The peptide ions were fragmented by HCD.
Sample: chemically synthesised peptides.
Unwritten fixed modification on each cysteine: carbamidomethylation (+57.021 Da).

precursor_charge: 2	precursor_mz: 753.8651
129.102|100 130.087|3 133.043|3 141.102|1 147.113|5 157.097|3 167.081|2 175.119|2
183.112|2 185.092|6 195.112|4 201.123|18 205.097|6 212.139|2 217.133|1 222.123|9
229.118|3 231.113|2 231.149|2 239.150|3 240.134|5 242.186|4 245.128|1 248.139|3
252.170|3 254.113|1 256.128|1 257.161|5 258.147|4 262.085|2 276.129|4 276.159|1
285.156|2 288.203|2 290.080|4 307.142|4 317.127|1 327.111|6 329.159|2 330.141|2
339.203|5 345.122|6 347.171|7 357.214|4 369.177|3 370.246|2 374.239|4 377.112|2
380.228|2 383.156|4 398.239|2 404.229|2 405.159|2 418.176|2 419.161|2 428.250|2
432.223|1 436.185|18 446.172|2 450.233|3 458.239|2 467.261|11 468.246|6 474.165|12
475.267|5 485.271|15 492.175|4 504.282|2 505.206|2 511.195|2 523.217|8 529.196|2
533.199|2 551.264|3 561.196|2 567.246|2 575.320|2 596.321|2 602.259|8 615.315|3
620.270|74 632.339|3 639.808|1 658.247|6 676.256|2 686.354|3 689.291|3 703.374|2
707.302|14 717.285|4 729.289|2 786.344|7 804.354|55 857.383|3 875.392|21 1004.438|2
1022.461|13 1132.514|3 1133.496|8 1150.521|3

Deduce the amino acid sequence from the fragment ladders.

For the precursor at m/z 753.8651 in charge state 2+, the neutral mass is 1505.716 Da.

y ions: C-terminus first, starting mass water plus a proton (19.018):
y1 147.113: +128.095 = K
y3 436.185: +289.072 = a gap that could be C(+57.02) + E
y4 523.217: +87.032 = S
y5 620.270: +97.053 = P
y6 707.302: +87.032 = S
y7 804.354: +97.052 = P
y8 875.392: +71.038 = A
y9 1022.461: +147.069 = F
y10 1150.521: +128.060 = Q
Difference between MH+ and the last y ion: 356.20 = a stretch of undetermined residues

b series, read from the N-terminus, beginning at a proton (1.007):
b2 229.118: +228.111 = a gap that could be D + L/I, or E + V, or M + P
b3 357.214: +128.096 = K
b4 485.271: +128.057 = Q
b5 632.339: +147.068 = F
b6 703.374: +71.035 = A

That gives [228.111 Da]KQFAPSPS[289.072 Da]K; these steps do not settle the rest.

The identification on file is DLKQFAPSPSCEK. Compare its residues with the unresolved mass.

DL accounts for the 228.111 gap (calc. 228.111).
C[+57.0215]E accounts for the 289.072 gap (calc. 289.073).
Peptide mass: 1505.718 Da (calculated).

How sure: 99%
Annotation:
y1-H2O	129.102
y5	620.270
y7	804.354
y8	875.392
a2	201.123
y3	436.185
b4	485.271
y6	707.302
y9	1022.461
internal PSCE	474.165
b4-H2O	467.261
y4	523.217
y10-NH3	1133.496
y5-H2O	602.259
internal QFA	347.171
y7-H2O	786.344
internal PSC-H2O	327.111
internal PSC	345.122
internal PS	185.092
b4-NH3	468.246
internal PSPSCE	658.247
b3-H2O	339.203
y1	147.113
internal KQ	257.161
internal KQFA	475.267
internal CE	290.080
y2-H2O	258.147
internal LK	242.186
b3	357.214
y1-NH3	130.087
internal PS-CO	157.097
b2	229.118
internal PSPS	369.177
C(cam) immonium	133.043
y10	1150.521
y10-H2O	1132.514
y6-H2O	689.291
b5	632.339
b5-NH3	615.315
b6-NH3	686.354
y8-H2O	857.383
internal LKQ	370.246
internal PS-H2O	167.081
internal KQF	404.229
y4-H2O	505.206
b6	703.374
internal SCE	377.112
y3-H2O	418.176
y3-NH3	419.161
y10-NH3^2	567.246
internal CE-CO	262.085
internal APS	256.128
y11^2	639.808